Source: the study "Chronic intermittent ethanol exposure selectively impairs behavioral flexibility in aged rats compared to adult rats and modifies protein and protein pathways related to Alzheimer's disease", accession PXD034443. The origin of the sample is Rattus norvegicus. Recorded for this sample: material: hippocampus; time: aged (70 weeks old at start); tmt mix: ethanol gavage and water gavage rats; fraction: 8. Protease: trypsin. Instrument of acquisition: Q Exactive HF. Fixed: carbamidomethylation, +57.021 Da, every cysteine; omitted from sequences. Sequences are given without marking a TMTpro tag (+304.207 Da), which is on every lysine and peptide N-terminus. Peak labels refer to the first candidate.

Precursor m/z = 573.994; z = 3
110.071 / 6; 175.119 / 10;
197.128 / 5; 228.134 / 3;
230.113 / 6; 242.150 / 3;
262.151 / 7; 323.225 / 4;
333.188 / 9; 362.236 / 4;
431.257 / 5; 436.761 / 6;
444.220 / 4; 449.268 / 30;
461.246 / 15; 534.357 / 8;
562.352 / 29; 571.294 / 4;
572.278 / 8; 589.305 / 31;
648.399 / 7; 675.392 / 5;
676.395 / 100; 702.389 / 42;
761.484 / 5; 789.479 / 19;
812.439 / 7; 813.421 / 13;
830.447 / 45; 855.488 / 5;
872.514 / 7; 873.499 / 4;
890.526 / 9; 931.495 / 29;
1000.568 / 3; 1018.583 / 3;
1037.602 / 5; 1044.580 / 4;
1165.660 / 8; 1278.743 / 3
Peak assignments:
y1 +R: 175.119
y2 +S: 262.151
y3 +A: 333.188
y4 +Q: 461.246
y5 +Q: 589.305
y6 +L: 702.389
y7 +Q: 830.447
y8 +T: 931.495
y9 +L: 1044.580
b1 +G: 362.236
b2 +S: 449.268
b3 +L: 562.352
b4 +N: 676.395
b5 +L: 789.479
b6 +T: 890.526
b7 +Q: 1018.583
y4-NH3: 444.220
y5-H2O: 571.294
y5-NH3: 572.278
y7-H2O: 812.439
y7-NH3: 813.421
b2-H2O: 431.257
b6-H2O: 872.514
b6-NH3: 873.499
b7-H2O: 1000.568
a3: 534.357
a4: 648.399
a5: 761.484
internal LN: 228.134
internal TQ: 230.113
internal QL: 242.150
Plausible peptides: {"GSLNLTQLQQASR": "99%"}
Calculated mass: 1718.9600 Da; Explained intensity: 91%; Bonds covered: 12 of 12; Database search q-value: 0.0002